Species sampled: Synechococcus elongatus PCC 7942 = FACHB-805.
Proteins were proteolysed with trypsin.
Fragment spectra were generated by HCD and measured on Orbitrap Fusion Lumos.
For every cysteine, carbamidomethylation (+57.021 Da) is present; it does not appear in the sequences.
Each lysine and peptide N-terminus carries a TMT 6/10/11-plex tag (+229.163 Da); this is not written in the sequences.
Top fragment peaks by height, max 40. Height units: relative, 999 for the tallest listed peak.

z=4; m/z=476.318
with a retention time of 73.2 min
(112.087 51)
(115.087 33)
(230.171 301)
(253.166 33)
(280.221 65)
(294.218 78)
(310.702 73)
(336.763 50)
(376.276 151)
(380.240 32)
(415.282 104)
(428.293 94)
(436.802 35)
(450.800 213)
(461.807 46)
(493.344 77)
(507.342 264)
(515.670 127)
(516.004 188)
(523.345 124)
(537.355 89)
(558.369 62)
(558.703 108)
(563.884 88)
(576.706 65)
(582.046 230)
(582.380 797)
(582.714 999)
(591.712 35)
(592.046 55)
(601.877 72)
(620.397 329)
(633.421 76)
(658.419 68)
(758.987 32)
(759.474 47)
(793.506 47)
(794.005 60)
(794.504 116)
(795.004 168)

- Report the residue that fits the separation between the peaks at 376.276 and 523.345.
  The spacing of 147.069 matches phenylalanine (F), whose residue mass is 147.068.

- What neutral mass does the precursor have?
  Subtract 1.00728 from the m/z and multiply the result by 4: 1901.243 Da.

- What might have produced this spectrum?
  KIEAIIRPFK
Posterior probability: 0.99
Other contenders: none close

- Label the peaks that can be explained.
  112.09 -> R-NH3 immonium, 230.17 -> intact tag, 294.22 -> b1^2+, 310.70 -> y3^2+, 376.28 -> y1, 380.24 -> y4-NH3^2+, 415.28 -> b3^2+, 428.29 -> b7^3+, 450.80 -> b4^2+, 507.34 -> b5^2+, 523.35 -> y2, 537.36 -> y7^2+, 563.88 -> b6^2+, 601.88 -> y8^2+, 620.40 -> y3, 633.42 -> b7-NH3^2+, 658.42 -> y9^2+, 759.47 -> y4-NH3

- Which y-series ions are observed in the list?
  y1, y2, y3, y7, y8 and y9.

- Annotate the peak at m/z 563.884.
  The signal at m/z 563.884 is annotated b6^2+: the first 6 residues (KIEAII), charge 2+.